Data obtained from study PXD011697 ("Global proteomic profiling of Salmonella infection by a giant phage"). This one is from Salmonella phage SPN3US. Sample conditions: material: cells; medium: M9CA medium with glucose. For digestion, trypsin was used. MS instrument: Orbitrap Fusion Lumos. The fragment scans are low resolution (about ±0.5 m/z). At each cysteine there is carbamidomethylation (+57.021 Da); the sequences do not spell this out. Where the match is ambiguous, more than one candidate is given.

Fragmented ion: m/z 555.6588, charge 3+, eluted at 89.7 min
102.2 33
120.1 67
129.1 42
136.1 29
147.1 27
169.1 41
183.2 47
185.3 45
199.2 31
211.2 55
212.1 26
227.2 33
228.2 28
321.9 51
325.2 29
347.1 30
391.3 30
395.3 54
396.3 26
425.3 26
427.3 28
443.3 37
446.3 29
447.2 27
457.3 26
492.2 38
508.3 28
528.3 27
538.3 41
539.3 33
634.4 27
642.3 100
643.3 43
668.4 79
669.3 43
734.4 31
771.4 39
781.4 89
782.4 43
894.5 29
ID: RPTLAELLEPVVEAK (confident)
Modifications: none; Share of listed intensity explained: 44%; Bond coverage: 7 of 14; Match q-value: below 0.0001; Observed mass: 1663.955 Da
Ion assignments:
642.3 y6
781.4 b7
668.4 b6
321.9 y6++
643.3 y6 iso1
782.4 b7 iso1
669.3 b6 iso1
129.1 a1 or y1-H2O
771.4 y7
391.3 b7++
347.1 y3
446.3 y4
894.5 b8
528.3 y5-NH3
147.1 y1